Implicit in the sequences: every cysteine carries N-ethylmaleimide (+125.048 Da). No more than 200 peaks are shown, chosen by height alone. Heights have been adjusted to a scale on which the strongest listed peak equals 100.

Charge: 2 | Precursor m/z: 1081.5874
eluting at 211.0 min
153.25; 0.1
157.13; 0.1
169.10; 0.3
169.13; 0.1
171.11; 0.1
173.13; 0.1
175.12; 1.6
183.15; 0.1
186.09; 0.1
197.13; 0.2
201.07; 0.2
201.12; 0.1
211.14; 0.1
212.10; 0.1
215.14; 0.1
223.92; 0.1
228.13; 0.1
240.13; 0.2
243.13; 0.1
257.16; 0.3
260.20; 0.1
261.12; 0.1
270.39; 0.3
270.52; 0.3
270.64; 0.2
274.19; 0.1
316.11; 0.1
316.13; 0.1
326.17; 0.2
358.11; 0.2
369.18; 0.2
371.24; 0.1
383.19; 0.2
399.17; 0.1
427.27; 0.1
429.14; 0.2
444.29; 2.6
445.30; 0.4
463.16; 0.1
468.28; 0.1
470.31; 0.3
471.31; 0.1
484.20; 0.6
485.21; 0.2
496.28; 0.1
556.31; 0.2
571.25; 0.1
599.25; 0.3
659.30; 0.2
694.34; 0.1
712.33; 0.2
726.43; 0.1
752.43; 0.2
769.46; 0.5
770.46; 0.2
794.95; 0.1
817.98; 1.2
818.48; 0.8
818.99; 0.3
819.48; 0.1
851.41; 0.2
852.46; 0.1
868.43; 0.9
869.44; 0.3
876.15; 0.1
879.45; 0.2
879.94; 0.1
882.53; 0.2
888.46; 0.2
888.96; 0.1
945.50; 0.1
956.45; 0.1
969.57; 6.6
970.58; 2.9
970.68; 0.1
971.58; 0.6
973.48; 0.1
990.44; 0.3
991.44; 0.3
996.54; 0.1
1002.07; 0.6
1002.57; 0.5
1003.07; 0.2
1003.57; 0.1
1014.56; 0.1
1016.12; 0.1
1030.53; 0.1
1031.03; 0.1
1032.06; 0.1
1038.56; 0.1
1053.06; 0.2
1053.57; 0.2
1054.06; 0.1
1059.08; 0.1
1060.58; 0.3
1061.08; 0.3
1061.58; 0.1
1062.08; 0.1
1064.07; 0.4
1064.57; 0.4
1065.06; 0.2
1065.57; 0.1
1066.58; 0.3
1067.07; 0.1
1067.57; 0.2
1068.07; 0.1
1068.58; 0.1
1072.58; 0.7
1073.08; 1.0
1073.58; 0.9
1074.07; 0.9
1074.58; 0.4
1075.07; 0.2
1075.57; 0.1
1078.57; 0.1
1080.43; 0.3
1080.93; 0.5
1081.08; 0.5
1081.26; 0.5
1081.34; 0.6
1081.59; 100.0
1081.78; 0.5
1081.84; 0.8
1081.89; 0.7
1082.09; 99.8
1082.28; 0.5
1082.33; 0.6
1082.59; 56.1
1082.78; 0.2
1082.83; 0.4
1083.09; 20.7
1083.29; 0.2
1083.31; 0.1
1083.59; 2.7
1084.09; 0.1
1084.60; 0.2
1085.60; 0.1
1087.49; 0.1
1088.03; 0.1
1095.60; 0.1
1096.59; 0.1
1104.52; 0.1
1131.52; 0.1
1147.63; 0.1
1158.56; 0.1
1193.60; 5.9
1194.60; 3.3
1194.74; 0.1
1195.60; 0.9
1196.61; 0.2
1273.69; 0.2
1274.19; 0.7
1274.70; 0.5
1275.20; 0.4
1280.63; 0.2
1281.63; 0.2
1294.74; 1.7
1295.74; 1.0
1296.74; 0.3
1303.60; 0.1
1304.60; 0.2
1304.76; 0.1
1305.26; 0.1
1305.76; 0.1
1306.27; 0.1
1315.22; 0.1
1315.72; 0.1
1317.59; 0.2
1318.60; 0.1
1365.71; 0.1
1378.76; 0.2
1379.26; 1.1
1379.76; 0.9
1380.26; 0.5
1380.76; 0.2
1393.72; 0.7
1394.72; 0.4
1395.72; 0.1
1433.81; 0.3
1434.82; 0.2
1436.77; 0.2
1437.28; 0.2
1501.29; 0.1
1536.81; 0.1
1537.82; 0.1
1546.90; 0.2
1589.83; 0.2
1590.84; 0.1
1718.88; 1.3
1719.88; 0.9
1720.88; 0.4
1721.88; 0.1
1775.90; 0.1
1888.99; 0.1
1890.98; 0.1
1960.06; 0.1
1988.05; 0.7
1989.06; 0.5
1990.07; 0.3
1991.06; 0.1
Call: GICEAIRPLDSLPVEGLVR (99%)
Calculated monoisotopic mass: 2161.1565 Da
Precursor error: +1.7 ppm
Backbone bonds with an ion: 15 of 18
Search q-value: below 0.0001
Protein match: Dynein heavy chain, cytoplasmic (Dhc64C, P37276)
Position in protein: 2790-2808
Organism: Drosophila melanogaster
Assignments: y1 175.12; y2 274.19; y4 444.29; y7 769.46; y8 882.53; y9 969.57; y12 1294.74; y15++ 817.98; y17++ 996.54; b2 171.11; b3 399.17; b5 599.25; b6 712.33; b7 868.43; b9 1078.57; b10 1193.60; b11 1280.63; b12 1393.72; b14 1589.83; b15 1718.88; b16 1775.90; b16++ 888.46; b17 1888.99; b18 1988.05; y2-NH3 257.16; y4-NH3 427.27; y5-NH3 556.31; y7-NH3 752.43; y10-H2O 1066.58; y13-NH3 1433.81; y14-NH3 1546.90; b7-NH3 851.41; b16-H2O++ 879.45; a5 571.25; a18 1960.06; precursor-H2O++ 1072.58; precursor-NH3++ 1073.08; precursor++ 1081.59; internal PV-CO 169.13; internal SL-CO 173.13; internal PL-CO 183.15; internal PV 197.13; internal SL 201.12; internal PL 211.14; internal PLD 326.17; internal CE 358.11; internal PVEG 383.19; internal CEA 429.14; internal PVEGL 496.28; y4 13C 445.30; y7 13C 770.46; y15++ 13C 818.48; y15++ 13C2 818.99; b7 13C 869.44; b16-H2O++ 13C 879.94; b16++ 13C 888.96; y9 13C 970.58; y9 13C2 971.58; y10-H2O 13C 1067.57; y10-H2O 13C2 1068.58; precursor-NH3++ 13C 1073.58; precursor-NH3++ 13C2 1074.07; precursor-NH3++ 13C3 1074.58; b10 13C 1194.60; b10 13C2 1195.60; b10 13C3 1196.61; b11 13C 1281.63; y12 13C 1295.74; y12 13C2 1296.74; b12 13C 1394.72; b12 13C2 1395.72; y13-NH3 13C 1434.82; b14 13C 1590.84; b15 13C 1719.88; b15 13C2 1720.88; b15 13C3 1721.88; b18 13C 1989.06; b18 13C2 1990.07; b18 13C3 1991.06

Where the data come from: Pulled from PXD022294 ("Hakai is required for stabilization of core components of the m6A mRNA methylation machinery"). The sample analysed here came from Drosophila melanogaster. Digestion protease: trypsin. Peptides were fragmented with HCD and the spectra were recorded on Q Exactive Plus.